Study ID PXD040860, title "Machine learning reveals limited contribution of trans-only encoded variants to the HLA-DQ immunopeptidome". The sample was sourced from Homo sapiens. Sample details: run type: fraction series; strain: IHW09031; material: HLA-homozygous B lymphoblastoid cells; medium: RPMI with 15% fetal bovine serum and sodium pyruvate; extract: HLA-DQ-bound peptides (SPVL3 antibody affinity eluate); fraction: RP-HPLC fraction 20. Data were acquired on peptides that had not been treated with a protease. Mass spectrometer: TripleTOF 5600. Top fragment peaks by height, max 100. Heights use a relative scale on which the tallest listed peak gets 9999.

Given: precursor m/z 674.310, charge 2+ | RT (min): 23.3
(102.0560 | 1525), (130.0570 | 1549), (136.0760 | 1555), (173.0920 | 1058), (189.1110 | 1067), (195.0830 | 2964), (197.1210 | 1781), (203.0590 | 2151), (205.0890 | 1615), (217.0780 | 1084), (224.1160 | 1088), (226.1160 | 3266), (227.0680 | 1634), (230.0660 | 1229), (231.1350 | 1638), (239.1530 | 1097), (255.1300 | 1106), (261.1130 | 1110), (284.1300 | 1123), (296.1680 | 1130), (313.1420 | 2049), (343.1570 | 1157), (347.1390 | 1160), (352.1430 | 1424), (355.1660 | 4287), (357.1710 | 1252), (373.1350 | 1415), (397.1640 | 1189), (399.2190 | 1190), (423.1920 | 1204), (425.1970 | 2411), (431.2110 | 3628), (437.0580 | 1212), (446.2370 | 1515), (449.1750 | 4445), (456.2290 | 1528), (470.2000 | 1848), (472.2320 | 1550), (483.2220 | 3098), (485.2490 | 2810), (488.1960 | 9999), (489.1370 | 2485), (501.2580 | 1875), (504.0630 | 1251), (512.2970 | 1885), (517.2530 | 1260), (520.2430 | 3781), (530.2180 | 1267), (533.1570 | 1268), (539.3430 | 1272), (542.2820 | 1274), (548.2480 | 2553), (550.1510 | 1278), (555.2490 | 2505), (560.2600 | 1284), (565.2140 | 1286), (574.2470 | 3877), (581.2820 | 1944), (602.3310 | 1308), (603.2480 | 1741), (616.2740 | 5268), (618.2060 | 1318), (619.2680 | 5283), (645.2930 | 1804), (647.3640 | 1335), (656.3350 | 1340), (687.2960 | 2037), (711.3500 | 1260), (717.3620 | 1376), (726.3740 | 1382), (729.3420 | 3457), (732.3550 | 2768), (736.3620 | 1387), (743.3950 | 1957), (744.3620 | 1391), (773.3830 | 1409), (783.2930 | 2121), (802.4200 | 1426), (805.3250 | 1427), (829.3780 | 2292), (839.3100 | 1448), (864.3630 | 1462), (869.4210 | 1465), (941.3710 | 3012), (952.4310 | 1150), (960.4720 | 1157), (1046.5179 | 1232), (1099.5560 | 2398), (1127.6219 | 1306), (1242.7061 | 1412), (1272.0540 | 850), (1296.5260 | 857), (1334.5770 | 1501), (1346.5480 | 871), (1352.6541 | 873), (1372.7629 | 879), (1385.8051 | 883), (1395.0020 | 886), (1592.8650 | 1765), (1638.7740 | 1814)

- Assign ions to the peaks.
  488.1960 [y4]; 616.2740 [y6 +GA]; 729.3420 [y7 +I]; 205.0890 [b2 +GF]; 449.1750 [b4 +ED]; 548.2480 [b5 +V]; 619.2680 [b6 +A]; 732.3550 [b7 +I]; 373.1350 [y3-H2O]; 470.2000 [y4-H2O]; 711.3500 [y7-H2O]; 530.2180 [b5-H2O]; 520.2430 [a5]; 226.1160 [int GAP]; 355.1660 [int PQE]; 399.2190 [int DVAI]; 102.0560 [imm(E)]

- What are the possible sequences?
  GFEDVAIGAPQED (very high)

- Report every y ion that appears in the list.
  y4, y6 and y7.

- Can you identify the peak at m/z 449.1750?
  The signal at m/z 449.1750 is annotated b4: the first 4 residues (GFED), charge 1+.